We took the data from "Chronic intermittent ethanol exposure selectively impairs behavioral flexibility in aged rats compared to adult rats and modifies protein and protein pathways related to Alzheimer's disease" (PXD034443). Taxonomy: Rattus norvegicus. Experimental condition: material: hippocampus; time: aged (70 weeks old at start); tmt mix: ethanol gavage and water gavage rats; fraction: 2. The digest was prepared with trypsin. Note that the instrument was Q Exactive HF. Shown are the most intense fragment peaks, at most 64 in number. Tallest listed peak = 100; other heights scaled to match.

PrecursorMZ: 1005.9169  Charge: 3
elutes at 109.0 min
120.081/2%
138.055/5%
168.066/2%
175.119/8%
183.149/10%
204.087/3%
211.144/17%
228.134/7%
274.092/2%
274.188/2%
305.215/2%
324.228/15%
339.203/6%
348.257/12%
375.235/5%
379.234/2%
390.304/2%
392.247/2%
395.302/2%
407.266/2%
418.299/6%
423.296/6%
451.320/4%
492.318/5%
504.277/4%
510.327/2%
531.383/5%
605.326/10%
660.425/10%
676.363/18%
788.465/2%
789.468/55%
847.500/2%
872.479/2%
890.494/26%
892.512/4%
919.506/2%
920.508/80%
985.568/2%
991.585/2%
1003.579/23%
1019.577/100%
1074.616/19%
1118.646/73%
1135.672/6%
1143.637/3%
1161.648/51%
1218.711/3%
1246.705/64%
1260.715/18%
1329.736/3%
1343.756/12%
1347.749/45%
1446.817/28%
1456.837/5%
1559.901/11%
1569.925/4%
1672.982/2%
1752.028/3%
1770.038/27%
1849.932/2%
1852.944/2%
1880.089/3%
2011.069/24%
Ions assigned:
y1 175.12
y2 274.19
y3 375.24
y4 504.28
y5 605.33
y6 676.36
y8 890.49
y9 1003.58
y10 1074.62
y11 1161.65
y12 1260.72
y13 1347.75
y14 1446.82
y15 1559.90
y16 1672.98
y17 1770.04
b1 418.30
b2 531.38
b3 660.43
b4 789.47
b5 920.51
b6 1019.58
b7 1118.65
b8 1246.71
b9 1343.76
b10 1456.84
b11 1569.93
y8-H2O 872.48
y9-H2O 985.57
y11-H2O 1143.64
y13-H2O 1329.74
y17-H2O 1752.03
y18-H2O 1880.09
a1 390.30
a5 892.51
a6 991.59
a8 1218.71
int(PL-CO) 183.15
int(PL) 211.14
int(VQ) 228.13
int(PLL) 324.23
int(QPL) 339.20
int(PLLV) 423.30
int(PLLVS) 510.33
cleaved tag 305.22
Proposed sequence: (+304.21)-ILEEMVVQPLLVSVSALTLATETVR (high)
Formula: C129[13C]7H236N30[15N]2O41S | Monoisotopic mass: 3014.7262 Da | Precursor error: +0.9 ppm | Bond coverage: 23 of 24 | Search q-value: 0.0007 | Protein match: T-complex protein 1 subunit delta (Cct4, Q7TPB1) | Neutral mass: 3014.729 Da | Cleavage: one end was not made by the enzyme